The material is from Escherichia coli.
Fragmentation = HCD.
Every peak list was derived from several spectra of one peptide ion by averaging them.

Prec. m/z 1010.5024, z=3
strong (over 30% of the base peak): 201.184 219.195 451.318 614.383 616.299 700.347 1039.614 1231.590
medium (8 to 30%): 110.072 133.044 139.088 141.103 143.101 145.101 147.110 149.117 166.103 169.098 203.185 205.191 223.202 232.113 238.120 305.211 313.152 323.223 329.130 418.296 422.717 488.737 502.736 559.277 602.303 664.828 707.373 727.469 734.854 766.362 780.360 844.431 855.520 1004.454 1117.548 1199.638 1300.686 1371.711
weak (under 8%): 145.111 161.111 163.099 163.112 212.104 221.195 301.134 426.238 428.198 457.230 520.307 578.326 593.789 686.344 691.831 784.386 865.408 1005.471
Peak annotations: b7++ = 616.299; b7+ = 1231.590; y7+ = 1039.614; y1+ = 451.318; y2+ = 614.383; b9++ = 700.347; b8++ = 664.828; b5++ = 502.736; int(PAC(+57.02)) = 329.130; C(cam) immonium = 133.044; b1+ = 418.296; b4+ = 844.431; b10++ = 780.360; whole tag = 305.211; b6++ = 559.277; b3+ = 707.373; y3+ = 727.469; H immonium = 110.072; y9+ = 1300.686; int(PSGA) = 313.152; b6+ = 1117.548; int(PA-CO) = 141.103; b5+ = 1004.454; y8+ = 1199.638; y10+ = 1371.711; y5+ = 855.520; int(PA) = 169.098; b4++ = 422.717; int(PSGAI) = 426.238; b9-NH3++ = 691.831; b2+ = 578.326; y7++ = 520.307; int(PAC(+57.02)V) = 428.198; b5+ M+1 = 1005.471; int(NP) = 212.104; b12++ = 865.408
Interpretation: (+304.21)-LC(+57.02)EHC(+57.02)LNPAC(+57.02)VATC(+57.02)PSGAIYK(+304.21)
ID confidence: confident, 99%
Mods: an iTRAQ 8-plex tag on the N-terminus, carbamidomethylation on C2, carbamidomethylation on C5, carbamidomethylation on C10, carbamidomethylation on C14 and an iTRAQ 8-plex tag on K21 | Molecular formula: C115[13C]14H209N35[15N]2O38S4 | Matched intensity: 69% | Species: Escherichia coli | Stretches of unproven order: P15-S16, G17-A18